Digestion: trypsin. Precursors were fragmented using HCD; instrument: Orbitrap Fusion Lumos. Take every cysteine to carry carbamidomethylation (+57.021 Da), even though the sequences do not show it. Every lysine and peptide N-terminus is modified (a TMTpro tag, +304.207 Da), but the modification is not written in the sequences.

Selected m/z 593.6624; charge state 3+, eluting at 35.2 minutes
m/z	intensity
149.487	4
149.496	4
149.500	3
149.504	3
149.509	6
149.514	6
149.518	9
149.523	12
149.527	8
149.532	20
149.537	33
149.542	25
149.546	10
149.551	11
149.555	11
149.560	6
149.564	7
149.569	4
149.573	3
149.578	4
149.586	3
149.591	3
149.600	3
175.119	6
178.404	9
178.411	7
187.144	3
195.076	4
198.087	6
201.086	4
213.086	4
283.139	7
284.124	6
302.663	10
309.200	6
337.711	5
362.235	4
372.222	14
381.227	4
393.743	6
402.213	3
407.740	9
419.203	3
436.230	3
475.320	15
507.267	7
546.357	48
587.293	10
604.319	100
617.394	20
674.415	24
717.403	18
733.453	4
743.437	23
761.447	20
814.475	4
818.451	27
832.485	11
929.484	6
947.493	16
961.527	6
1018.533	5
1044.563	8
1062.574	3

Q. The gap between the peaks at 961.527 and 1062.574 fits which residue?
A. The gap equals 101.047 and corresponds to threonine (T), which has a residue mass of 101.048.

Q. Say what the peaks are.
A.
175.12 → y(1) +R
436.23 → y(3) +NF
507.27 → y(4) +A
604.32 → y(5) +P
302.66 → y(5)^2
717.40 → y(6) +L
818.45 → y(7) +T
947.49 → y(8) +E
1018.53 → y(9) +A
362.24 → b(1) +G
475.32 → b(2) +L
546.36 → b(3) +A
617.39 → b(4) +A
674.42 → b(5) +G
761.45 → b(6) +S
832.49 → b(7) +A
961.53 → b(8) +E
1062.57 → b(9) +T
419.20 → y(3)-17
587.29 → y(5)-17
929.48 → y(8)-18
743.44 → b(6)-18
814.48 → b(7)-18
1044.56 → b(9)-18
733.45 → a(6)
201.09 → int AE
283.14 → int PAN

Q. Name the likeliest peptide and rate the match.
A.
1. GLAAGSAETLPANFR 99%

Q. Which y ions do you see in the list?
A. y1, y3, y4, y5, y6, y7, y8 and y9.

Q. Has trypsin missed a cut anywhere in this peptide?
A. It has none.

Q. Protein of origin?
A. Liprin-alpha-1 (PPFIA1, Q13136), residues 1151 to 1165.

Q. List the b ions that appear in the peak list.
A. b1, b2, b3, b4, b5, b6, b7, b8 and b9.